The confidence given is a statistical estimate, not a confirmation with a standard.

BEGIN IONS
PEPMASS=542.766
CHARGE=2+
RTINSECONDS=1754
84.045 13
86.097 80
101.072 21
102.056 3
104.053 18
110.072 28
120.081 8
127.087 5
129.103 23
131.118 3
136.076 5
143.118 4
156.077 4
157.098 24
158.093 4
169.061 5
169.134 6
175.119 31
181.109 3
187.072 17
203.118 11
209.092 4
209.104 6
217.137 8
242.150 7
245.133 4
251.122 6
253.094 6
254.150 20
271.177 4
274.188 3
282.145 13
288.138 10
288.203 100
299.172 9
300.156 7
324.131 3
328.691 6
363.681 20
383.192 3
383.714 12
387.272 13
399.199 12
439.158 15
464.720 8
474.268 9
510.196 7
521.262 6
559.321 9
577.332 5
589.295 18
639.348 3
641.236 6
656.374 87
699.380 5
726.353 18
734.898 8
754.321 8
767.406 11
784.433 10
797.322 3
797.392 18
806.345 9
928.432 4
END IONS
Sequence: [+43.0058]-LMAHDADIR
Assignment confidence: 0.85
Modifications: carbamylation on the N-terminus | Elemental formula: C44H73N15O15S | Theoretical neutral mass: 1083.5131 Da | Matched intensity: 57% | Protein match: SnoaL-like domain-containing protein (NITINOP_2811, A0A0S4KTU9) | Observed mass: 1083.517 Da | Order taken from the database: A6-D7
Assigned peaks:
86.10  immonium L/I
104.05  immonium M
110.07  immonium H
129.10  a1
157.10  b1
158.09  y1-NH3
175.12  y1
181.11  AH-CO internal
187.07  DA internal
209.10  AH internal
253.09  HD internal
271.18  y2-NH3
288.14  b2
288.20  y2
300.16  ADI internal
324.13  AHD internal
363.68  y6^2
399.20  y7^2
439.16  HDAD internal
464.72  y8^2
474.27  y4
589.30  y5
726.35  y6
797.32  b7
797.39  y7
928.43  y8

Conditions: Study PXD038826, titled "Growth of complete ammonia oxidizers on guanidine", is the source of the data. Organism: Candidatus Nitrospira inopinata. Digestion: trypsin. Precursors were fragmented using HCD; instrument: Q Exactive HF.